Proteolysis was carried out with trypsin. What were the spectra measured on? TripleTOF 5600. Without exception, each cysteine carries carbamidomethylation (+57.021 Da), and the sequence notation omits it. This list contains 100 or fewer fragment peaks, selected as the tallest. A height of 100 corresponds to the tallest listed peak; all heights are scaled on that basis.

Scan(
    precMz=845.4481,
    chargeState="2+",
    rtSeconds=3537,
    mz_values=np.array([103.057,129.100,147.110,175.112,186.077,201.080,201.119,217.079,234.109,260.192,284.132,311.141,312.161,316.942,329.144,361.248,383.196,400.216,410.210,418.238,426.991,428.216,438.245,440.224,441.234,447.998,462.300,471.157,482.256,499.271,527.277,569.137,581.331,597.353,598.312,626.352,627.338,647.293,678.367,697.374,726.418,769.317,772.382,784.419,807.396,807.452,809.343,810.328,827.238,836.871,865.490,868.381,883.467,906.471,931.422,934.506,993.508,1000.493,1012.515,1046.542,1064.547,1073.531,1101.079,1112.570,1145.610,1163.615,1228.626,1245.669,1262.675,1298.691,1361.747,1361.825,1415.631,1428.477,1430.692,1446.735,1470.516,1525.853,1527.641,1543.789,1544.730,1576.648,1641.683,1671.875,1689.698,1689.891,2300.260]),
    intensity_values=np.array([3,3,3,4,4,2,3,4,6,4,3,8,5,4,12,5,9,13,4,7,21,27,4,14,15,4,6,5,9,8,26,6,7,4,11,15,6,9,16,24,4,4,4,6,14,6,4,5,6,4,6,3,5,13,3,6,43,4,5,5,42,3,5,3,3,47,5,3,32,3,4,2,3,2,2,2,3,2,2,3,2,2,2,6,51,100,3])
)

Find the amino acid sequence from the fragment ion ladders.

The precursor appears at m/z 845.4481 with charge 2+; its neutral mass is 1688.882 Da.

y series, C-terminal end first, starting from the mass of water plus a proton (19.018):
y1 147.110: +128.092 = K
y2 260.192: +113.082 = L/I
y3 361.248: +101.056 = T
y4 462.300: +101.052 = T
y6 678.367: +216.067 = possibly D + T, or E + S
y7 807.396: +129.029 = E
y8 906.471: +99.075 = V
y9 993.508: +87.037 = S
y10 1064.547: +71.039 = A
y11 1163.615: +99.068 = V
y12 1262.675: +99.060 = V
y13 1361.747: +99.072 = V
MH+ minus the last y ion: 328.14 = a gap, left open

b series, reading in from the N-terminus, initial value a proton (1.007):
b? 329.144: +328.137 = a gap, left open
b? 428.216: +99.072 = V
b? 527.277: +99.061 = V
b? 626.352: +99.075 = V
b? 697.374: +71.022 = A
b? 784.419: +87.045 = S
b? 1012.515: +228.096 = possibly D + L/I, or E + V, or M + P, or N + N
b? 1430.692: +418.177 = a gap, left open
b? 1543.789: +113.097 = L/I
From the last b ion to the whole peptide (MH+ - H2O): 128.09 = K

Putting the steps together: [328.137]VVVASVE[216.067]TTLK. This is not a full sequence. Read L as L or I.

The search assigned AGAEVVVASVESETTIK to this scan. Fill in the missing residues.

328.137 = AGAE (calculated 328.138)
216.067 = SE (calculated 216.075)
The whole peptide comes to 1688.883 Da, against 1688.882 measured.

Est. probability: 0.99
Peaks accounted for: 1689.891 = precursor | 1163.615 = y11 | 993.508 = y9 | 1064.547 = y10 | 1262.675 = y12 | 428.216 = b5 | 527.277 = b6 | 697.374 = b8 | 678.367 = y6 | 626.352 = b7 | 807.396 = y7 | 906.471 = y8 | 400.216 = a5 | 329.144 = b4 | 784.419 = b9 | 462.300 = y4 | 865.490 = b10-H2O | 1228.626 = b13 | 361.248 = y3 | 1012.515 = b11 | 1046.542 = y10-H2O | 1361.747 = y13 | 260.192 = y2 | 410.210 = b5-H2O | 217.079 = internal ES | 1145.610 = y11-H2O | 147.110 = y1 | 1245.669 = y12-NH3 | 1543.789 = b16 | 1430.692 = b15